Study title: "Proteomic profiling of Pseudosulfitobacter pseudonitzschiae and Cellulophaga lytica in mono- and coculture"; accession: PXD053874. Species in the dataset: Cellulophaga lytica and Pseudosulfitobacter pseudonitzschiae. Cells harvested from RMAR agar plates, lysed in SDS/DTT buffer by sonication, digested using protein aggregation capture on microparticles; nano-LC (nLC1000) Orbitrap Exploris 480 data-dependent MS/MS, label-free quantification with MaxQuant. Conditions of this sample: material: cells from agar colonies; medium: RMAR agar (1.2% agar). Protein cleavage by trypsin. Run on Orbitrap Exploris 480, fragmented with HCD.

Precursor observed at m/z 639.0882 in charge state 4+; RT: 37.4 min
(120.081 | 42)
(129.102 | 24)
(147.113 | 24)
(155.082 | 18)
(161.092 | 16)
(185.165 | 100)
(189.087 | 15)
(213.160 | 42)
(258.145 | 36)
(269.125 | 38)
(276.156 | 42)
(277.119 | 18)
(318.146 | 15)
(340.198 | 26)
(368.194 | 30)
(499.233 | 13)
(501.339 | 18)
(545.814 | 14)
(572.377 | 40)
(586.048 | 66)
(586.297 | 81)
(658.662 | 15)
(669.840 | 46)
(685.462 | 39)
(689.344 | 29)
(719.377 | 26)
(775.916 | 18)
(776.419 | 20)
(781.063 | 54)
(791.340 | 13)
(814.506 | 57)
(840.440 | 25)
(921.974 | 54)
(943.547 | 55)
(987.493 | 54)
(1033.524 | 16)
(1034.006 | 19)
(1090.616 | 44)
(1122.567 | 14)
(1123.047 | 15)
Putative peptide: VLPGNVMYELVHNDRVIGGVDEK - 90%
Modifications: none
Calculated mass: 2552.3057 Da
Precursor error: +7.0 ppm
Explained intensity: 63%
Bonds covered: 10 of 22
Observed mass: 2552.324 Da
Stretches of unproven order: V1-L2, G4-V6, H12-D21
Identified fragments: 185.165 (a2), 586.297 (y21^4 iso1), 586.048 (y21^4), 987.493 (y17^2), 781.063 (y21^3), 921.974 (y16^2), 669.840 (y12^2), 213.160 (b2), 276.156 (y2), 269.125 (internal-PGN), 258.145 (y2-H2O), 368.194 (internal-PGNV), 719.377 (y13^2), 840.440 (y15^2), 147.113 (y1), 129.102 (y1-H2O), 776.419 (y14^2 iso1), 775.916 (y14^2), 155.082 (internal-PG), 658.662 (y17^3), 1122.567 (y20^2), 499.233 (internal-PGNVM)